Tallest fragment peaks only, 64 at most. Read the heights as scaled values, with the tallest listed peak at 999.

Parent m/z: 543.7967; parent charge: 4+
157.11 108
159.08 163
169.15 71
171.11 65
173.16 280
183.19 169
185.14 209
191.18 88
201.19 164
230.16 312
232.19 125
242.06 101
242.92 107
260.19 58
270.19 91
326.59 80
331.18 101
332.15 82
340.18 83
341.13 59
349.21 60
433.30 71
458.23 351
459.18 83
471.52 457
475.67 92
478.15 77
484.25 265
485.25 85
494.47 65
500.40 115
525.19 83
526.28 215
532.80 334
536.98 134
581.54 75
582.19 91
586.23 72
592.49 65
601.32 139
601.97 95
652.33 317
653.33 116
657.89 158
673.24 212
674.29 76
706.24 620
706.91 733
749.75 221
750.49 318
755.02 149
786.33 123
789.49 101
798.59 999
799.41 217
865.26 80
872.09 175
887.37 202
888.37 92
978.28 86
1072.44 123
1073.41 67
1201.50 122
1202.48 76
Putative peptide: VTSAAFPSPIEK[Carbamidomethyl]TISKPEGR, medium, 75%; or VTSAAFPSPIE[Carbamidomethyl]KTISKPEGR, very low, 15%
Observed mass: 2171.158 Da
Labelled peaks, taking the likeliest candidate:
| m/z | ion |
|---|---|
| 157.11 | y1-H2O |
| 173.16 | a2 |
| 183.19 | b2-H2O |
| 201.19 | b2 |
| 232.19 | y2 |
| 260.19 | a3 |
| 270.19 | b3-H2O |
| 331.18 | a4 |
| 458.23 | y4 |
| 459.18 | y4 iso1 |
| 471.52 | y12+++ |
| 500.40 | y13+++ |
| 532.80 | y14+++ |
| 536.98 | y9++ |
| 586.23 | y5 |
| 592.49 | y10-H2O++ |
| 601.32 | y10++ |
| 657.89 | y11++ |
| 673.24 | y6 |
| 706.24 | y12++ |
| 749.75 | y13++ |
| 786.33 | y7 |
| 789.49 | y14-H2O++ |
| 798.59 | y14++ |
| 872.09 | y15++ |
| 887.37 | y8 |
| 888.37 | y8 iso1 |
| 1072.44 | y9 |
| 1073.41 | y9 iso1 |
| 1201.50 | y10 |
| 1202.48 | y10 iso1 |

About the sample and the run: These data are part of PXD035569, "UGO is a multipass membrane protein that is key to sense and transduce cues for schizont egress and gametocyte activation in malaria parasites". The sample was prepared from Plasmodium berghei ANKA. The sample: strain: ANKA; material: purified gametocytes; extract: co-immunoprecipitation, on-bead trypsin digest. Proteins were proteolysed with trypsin. Tandem mass spectra were obtained on Orbitrap Fusion Lumos. Fragment masses are of low resolution, good to about 0.5 m/z.